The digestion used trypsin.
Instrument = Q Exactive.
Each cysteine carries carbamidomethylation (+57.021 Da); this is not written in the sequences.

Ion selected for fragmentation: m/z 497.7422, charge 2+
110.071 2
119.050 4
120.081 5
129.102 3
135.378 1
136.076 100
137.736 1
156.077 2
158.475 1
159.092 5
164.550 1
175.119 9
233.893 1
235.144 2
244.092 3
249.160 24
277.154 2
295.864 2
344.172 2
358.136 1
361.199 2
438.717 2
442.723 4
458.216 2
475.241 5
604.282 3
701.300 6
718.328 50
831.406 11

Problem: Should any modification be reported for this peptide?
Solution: No modifications to list.

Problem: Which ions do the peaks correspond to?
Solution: {"175.119": "y_1 +R", "361.199": "y_2 +W", "475.241": "y_3 +N", "604.282": "y_4 +E", "718.328": "y_5 +N", "831.406": "y_6 +L", "277.154": "b_2 +YL", "344.172": "y_2-NH3", "458.216": "y_3-NH3", "701.300": "y_5-NH3", "249.160": "a_2", "244.092": "NE internal", "358.136": "NEN internal", "136.076": "Y immonium", "159.092": "W immonium"}

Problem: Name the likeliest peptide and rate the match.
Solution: YLNENWR
Probability correct: 99%

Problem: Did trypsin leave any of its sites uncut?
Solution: No site was missed.

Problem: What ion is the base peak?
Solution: The peak at m/z 136.076 is the ion Y immonium, which here means the immonium ion of tyrosine.